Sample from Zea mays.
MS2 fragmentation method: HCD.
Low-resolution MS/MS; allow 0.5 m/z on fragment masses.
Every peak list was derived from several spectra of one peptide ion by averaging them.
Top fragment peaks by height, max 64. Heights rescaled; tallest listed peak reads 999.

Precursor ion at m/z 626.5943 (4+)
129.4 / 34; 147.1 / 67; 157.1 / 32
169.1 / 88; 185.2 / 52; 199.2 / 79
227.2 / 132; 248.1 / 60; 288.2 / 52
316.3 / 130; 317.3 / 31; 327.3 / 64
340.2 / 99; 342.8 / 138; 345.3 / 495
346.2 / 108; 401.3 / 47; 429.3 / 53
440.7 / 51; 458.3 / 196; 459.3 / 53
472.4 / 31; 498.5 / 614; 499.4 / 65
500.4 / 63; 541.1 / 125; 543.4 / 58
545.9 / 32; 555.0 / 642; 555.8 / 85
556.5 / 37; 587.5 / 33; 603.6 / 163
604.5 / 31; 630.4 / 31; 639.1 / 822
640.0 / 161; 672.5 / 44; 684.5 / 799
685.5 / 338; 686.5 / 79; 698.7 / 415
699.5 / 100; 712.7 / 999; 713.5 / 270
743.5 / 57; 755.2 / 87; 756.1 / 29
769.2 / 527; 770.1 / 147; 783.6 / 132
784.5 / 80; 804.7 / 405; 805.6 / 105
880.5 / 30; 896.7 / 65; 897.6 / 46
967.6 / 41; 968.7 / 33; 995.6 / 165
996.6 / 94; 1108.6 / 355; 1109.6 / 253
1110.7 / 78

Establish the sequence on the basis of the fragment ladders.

With m/z 626.5943 and charge 4+, the precursor has a neutral mass of 2502.348 Da.

y series | from C-terminus | start H2O + H+ (19.018):
y1 147.1: +128.1 = K/Q
y2 248.1: +101.0 = T
y3 345.3: +97.2 = P
y4 458.3: +113.0 = L/I
y5 587.5: +129.2 = E
y6 684.5: +97.0 = P
y7 783.6: +99.1 = V
y8 896.7: +113.1 = L/I
y9 967.6: +70.9 = A
From the last y ion up to MH+: 1535.8 = an unassigned stretch

Starting from a proton (1.007), the b series reads from the N-terminus:
b 543.4: +542.4 = an unassigned stretch
b 672.5: +129.1 = E
b 743.5: +71.0 = A
b 880.5: +137.0 = H
b 995.6: +115.1 = D
b 1108.6: +113.0 = L/I

Between the cleavages of b 1108.6 and y 967.6, by the precursor mass: 428.2 = an unassigned stretch

Reading, N- to C-terminus: <542.4>EAHDL<428.2>ALVPELPT(K/Q) (unresolved stretches are given as masses). Each L may be isoleucine.

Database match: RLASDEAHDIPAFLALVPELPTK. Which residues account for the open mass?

The gap of 542.4 is RLASD, calculated 542.281.
The gap of 428.2 is PAFL, calculated 428.242.
The whole peptide comes to 2502.348 Da, against 2502.348 measured.

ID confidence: 99%
Assigned peaks: 147.1 y1 | 248.1 y2 | 327.3 y3-H2O | 342.8 y6 2+ | 345.3 y3 | 458.3 y4 | 459.3 y4 iso1 | 498.5 b9 2+ | 541.1 y10 2+ | 543.4 b5 | 555.0 b10 2+ | 587.5 y5 | 603.6 b11 2+ | 639.1 b12 2+ | 672.5 b6 | 684.5 y6 | 685.5 y6 iso1 | 698.7 y13 2+ | 712.7 b13 2+ | 743.5 b7 | 755.2 y14 2+ | 769.2 b14 2+ | 783.6 y7 | 784.5 y7 iso1 | 804.7 b15 2+ | 880.5 b8 | 896.7 y8 | 897.6 y8 iso1 | 967.6 y9 | 995.6 b9 | 996.6 b9 iso1 | 1108.6 b10 | 1109.6 b10 iso1